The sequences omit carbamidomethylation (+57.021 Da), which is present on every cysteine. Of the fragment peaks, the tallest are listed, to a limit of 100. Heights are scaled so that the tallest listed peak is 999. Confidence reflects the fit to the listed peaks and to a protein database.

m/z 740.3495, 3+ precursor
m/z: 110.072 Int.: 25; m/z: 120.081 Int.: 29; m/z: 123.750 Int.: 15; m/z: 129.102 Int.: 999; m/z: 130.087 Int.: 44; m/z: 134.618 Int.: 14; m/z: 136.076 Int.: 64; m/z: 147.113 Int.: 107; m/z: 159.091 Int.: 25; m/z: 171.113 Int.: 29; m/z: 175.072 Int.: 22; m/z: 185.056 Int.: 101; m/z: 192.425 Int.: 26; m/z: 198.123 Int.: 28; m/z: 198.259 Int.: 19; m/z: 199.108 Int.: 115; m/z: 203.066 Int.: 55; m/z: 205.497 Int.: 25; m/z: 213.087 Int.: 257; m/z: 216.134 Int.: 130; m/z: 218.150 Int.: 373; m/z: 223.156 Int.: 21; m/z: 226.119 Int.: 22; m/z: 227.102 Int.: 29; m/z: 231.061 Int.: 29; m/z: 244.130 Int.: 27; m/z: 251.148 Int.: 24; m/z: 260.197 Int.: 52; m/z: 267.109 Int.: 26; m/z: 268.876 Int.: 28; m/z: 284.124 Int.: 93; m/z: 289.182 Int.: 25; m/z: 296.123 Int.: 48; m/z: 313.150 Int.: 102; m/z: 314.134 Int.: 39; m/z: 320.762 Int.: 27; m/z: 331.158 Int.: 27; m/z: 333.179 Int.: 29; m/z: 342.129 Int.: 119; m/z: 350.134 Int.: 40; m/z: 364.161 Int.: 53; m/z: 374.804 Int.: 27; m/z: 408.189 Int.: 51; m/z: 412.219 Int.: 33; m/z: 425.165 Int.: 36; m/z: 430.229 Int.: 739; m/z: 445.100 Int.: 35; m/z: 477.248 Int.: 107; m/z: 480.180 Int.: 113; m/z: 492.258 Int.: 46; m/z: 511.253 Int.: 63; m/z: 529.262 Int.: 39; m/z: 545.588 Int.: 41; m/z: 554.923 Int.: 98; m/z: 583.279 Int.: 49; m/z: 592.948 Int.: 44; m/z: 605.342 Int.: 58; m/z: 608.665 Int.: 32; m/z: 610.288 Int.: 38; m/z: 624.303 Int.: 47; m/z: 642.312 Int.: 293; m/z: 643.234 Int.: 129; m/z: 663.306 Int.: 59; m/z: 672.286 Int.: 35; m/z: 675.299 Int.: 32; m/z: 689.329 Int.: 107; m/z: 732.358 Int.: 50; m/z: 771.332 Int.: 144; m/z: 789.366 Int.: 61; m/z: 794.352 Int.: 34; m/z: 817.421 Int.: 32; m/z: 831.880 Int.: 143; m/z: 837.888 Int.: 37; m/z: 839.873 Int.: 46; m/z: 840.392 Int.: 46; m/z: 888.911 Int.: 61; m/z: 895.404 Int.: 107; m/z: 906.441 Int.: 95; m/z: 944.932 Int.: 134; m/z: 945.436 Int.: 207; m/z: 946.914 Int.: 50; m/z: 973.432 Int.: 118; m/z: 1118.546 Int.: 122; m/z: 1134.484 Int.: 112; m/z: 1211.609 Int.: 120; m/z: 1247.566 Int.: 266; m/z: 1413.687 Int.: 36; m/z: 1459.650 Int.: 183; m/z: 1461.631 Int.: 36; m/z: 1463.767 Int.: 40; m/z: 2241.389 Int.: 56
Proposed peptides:
#1 DSKPEDWDKPEHIPDPDAK 0.99
Mods: none; Calculated mass: 2218.0178 Da; Precursor error: +4.0 ppm; Matched intensity: 60%; Source protein: Calreticulin (CALR, P27797); Residues: 230-248; Protein's organism: Homo sapiens; Precursor neutral mass: 2218.027 Da; Residues whose order the peaks leave open: D1-S2, P4-E5, W7-K9, E11-I13
Fragment matches:
ion	m/z
y1+ +K	147.113
y2+ +A	218.150
y3+ +D	333.179
y4+ +P	430.229
y6+ +PD	642.312
y9++ +EHI	511.253
y10+ +P	1118.546
y14++	831.880
y16++ +PE	944.932
b2+ +DS	203.066
b3+ +K	331.158
b6+ +PED	672.286
b13++	789.366
b14++ +P	837.888
b15++ +D	895.404
y1-H2O+	129.102
y1-NH3+	130.087
y4-H2O+	412.219
y6-H2O+	624.303
b2-H2O+	185.056
b3-H2O+	313.150
b3-NH3+	314.134
a2+	175.072
internal-PDA	284.124
internal-PED	342.129
internal-PEH	364.161
internal-PDPD	425.165
internal-PEHI	477.248
internal-KPEH	492.258
internal-PEDWD	643.234
internal-PEHIPD	689.329
internal-PEDWDK	771.332
imm H	110.072
imm W	159.091
y16++ isotope	945.436

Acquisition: Source organism: Homo sapiens. Fragmentation mode: HCD.